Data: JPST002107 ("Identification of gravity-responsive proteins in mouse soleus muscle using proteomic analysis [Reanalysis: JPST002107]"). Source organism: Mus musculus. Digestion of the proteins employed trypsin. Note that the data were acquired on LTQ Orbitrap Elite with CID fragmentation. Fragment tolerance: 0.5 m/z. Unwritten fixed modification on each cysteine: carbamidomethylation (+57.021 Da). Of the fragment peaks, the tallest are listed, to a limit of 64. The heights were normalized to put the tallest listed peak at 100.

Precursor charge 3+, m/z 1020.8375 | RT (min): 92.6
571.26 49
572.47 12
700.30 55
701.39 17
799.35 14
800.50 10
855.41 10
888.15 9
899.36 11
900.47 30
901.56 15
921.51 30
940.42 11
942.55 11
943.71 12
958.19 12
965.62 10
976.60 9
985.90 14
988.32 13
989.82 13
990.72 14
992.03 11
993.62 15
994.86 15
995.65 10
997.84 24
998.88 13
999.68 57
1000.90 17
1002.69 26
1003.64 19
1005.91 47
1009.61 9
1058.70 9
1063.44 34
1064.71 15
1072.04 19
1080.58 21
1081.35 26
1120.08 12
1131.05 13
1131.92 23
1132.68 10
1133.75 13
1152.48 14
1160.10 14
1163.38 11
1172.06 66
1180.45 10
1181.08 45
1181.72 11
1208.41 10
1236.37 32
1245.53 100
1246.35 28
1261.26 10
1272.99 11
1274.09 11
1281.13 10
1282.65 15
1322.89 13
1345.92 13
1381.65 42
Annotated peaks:
571.26 → y5
700.30 → y6 +E
799.35 → y7 +V
900.47 → y8 +T
1063.44 → y9 +Y
1058.70 → y17++
1208.41 → y20++ +LAD
1322.89 → y22++ +TQ
942.55 → b17++
1080.58 → b19++ +LY
1131.05 → b20++ +T
1181.08 → b21++ +V
1245.53 → b22++ +E
701.39 → y6 isotope
800.50 → y7 isotope
901.56 → y8 isotope
Proposed peptides:
1) TASGVTQLADIYEKYQDLYTVEPNNAR as its M+1 isotope: 85%
Mods: none | Formula: C134H207N35O47 | Calculated mass: 3058.4884 Da | Explained intensity: 34% | Bonds covered: 9 of 26 | Species: Mus musculus | Order taken from the database: T1-V5, T6-Q7, L8-D10, I11-D17, P23-R27